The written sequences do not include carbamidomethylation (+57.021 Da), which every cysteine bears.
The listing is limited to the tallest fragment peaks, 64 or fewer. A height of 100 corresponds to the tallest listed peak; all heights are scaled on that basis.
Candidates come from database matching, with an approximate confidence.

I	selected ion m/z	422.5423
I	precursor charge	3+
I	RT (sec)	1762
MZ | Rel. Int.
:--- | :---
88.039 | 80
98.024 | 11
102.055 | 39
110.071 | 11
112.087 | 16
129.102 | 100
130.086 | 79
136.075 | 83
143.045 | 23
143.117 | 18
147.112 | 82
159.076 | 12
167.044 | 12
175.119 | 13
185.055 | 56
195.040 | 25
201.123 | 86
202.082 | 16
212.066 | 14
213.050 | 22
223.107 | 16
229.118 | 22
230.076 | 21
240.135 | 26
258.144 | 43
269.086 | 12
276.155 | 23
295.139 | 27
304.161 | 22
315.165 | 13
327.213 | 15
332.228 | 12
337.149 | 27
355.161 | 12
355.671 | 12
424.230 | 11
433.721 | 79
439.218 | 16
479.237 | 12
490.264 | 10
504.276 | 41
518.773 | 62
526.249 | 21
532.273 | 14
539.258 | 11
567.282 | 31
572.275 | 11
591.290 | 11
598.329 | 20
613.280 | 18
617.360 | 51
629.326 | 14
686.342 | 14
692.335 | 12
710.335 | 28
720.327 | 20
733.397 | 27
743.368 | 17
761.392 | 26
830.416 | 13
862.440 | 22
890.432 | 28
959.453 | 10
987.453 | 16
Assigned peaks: 147.112 y1+ +K | 276.155 y2+ +E | 439.218 y3+ +Y | 526.249 y4+ +S | 613.280 y5+ +S | 710.335 y6+ +P | 355.671 y6++ | 433.721 y7++ +R | 490.264 y8++ +I | 518.773 y9++ +G | 230.076 b2+ +DN | 129.102 y1-H2O+ | 130.086 y1-NH3+ | 258.144 y2-H2O+ | 567.282 y10-NH3++ | 212.066 b2-H2O+ | 213.050 b2-NH3+ | 269.086 b3-H2O+ | 539.258 b5-NH3+ | 88.039 a1+ | 202.082 a2+ | 327.213 internal GIR | 102.055 immonium E | 112.087 immonium R-NH3 | 136.075 immonium Y
Possible sequences:
  DNGIRPSSYEK, probability 0.99
Modifications: none; Chemical formula: C53H84N16O20; Calculated monoisotopic mass: 1264.6048 Da; Matched intensity: 53%; Bond coverage: 9 of 10; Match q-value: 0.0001; Protein: acetyl-CoA C-acyltransferase (MEDL_21777, A0A8S3RL88); Location: 275-285; Taxon: Mytilus edulis; Order taken from the database: D1-N2

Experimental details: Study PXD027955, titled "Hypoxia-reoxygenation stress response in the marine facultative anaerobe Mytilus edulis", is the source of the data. This sample is of Mytilus edulis origin. Experimental condition: material: digestive gland mitochondria; extract: phosphoprotein enrichment; treatment: hypoxia-reoxygenation (10 min anoxia, 15 min reoxygenation). Peptides were generated by digestion with trypsin. Analysis was carried out on Q Exactive.